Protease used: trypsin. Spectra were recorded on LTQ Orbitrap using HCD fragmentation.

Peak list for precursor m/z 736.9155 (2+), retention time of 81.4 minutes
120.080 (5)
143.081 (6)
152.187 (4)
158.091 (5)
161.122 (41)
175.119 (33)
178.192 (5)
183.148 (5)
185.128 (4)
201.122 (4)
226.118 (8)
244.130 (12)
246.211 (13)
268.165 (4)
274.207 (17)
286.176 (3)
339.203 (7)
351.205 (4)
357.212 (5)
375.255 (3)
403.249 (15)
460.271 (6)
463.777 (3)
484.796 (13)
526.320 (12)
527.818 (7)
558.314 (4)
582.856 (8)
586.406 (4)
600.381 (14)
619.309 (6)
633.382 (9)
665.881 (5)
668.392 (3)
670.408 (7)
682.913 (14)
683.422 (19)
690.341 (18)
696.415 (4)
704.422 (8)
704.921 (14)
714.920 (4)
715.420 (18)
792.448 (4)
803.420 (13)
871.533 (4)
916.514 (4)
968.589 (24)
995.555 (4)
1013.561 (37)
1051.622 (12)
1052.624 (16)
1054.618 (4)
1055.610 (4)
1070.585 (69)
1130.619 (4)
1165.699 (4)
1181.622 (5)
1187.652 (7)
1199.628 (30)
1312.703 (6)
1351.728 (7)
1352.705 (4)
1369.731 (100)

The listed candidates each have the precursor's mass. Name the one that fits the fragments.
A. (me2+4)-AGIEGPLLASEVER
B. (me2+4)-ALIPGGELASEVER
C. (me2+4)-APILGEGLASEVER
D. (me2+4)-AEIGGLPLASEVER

A
In terms of matched b and y ions, the counts are 14 for A, 7 for B, 7 for C and 10 for D.

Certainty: fairly confident, 90%
Peaks accounted for:
- y1-NH3, 158.091
- b2, 161.122
- y1, 175.119
- int LA, 185.128
- a3, 246.211
- int GPL, 268.165
- b3, 274.207
- a4, 375.255
- b4, 403.249
- b5, 460.271
- y5, 619.309
- b7, 670.408
- y6, 690.341
- y7, 803.420
- y8, 916.514
- y9-H2O, 995.555
- y9, 1013.561
- y11-H2O, 1181.622
- y11, 1199.628
- y12, 1312.703
- y13-H2O, 1351.728
- y13-NH3, 1352.705
- y13, 1369.731